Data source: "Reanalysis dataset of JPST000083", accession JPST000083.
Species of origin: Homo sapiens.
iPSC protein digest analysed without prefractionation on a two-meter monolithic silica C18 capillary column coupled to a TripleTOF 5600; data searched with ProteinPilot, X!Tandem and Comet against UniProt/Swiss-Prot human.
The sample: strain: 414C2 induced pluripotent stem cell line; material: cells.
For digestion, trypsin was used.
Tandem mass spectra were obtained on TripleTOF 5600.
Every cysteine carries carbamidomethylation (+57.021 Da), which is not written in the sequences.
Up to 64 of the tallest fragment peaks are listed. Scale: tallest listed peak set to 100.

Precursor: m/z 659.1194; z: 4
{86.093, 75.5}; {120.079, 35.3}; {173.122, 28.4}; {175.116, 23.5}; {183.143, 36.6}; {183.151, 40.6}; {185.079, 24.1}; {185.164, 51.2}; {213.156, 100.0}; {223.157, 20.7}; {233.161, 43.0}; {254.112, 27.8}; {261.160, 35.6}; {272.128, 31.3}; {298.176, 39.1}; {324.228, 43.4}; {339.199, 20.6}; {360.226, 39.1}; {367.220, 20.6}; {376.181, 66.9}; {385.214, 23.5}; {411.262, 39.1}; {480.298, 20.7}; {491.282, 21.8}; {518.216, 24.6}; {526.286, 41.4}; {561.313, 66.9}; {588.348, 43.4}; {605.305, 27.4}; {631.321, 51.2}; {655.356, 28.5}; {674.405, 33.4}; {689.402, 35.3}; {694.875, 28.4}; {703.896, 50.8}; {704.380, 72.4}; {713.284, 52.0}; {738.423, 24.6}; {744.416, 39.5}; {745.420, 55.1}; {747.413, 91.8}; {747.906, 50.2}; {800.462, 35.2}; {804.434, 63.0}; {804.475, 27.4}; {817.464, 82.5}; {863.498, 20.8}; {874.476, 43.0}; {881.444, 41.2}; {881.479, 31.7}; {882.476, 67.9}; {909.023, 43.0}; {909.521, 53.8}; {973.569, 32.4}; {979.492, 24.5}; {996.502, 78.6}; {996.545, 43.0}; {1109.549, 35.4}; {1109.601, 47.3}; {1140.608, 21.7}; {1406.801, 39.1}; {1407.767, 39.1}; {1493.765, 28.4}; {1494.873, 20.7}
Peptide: IVFLDTQPILSPSILDHLINNDR
ID confidence: 0.90
Lower-ranked matches: none
Modifications: none
Chemical formula: C119H193N31O36
Theoretical neutral mass: 2632.4225 Da
Error: +9.9 ppm
Explained intensity: 28%
Organism: Homo sapiens
Order not fixed by the main ion series: I1-V2, L4-D5, T6-L10, S11-P12, S13-I14, H17-L18, I19-D22
Peak annotations: imm F (120.079); y1 (175.116); a2 (185.164); b2 (213.156); int(LSP) (298.176); int(PIL) (324.228); int(QPI) (339.199); b3 (360.226); int(PSILD) (526.286); b5 (588.348); y5 (631.321); y11^2 (655.356); y12-18^2 (694.875); y7 (881.444); y8 (996.502); y9 (1109.549); y13 (1493.765)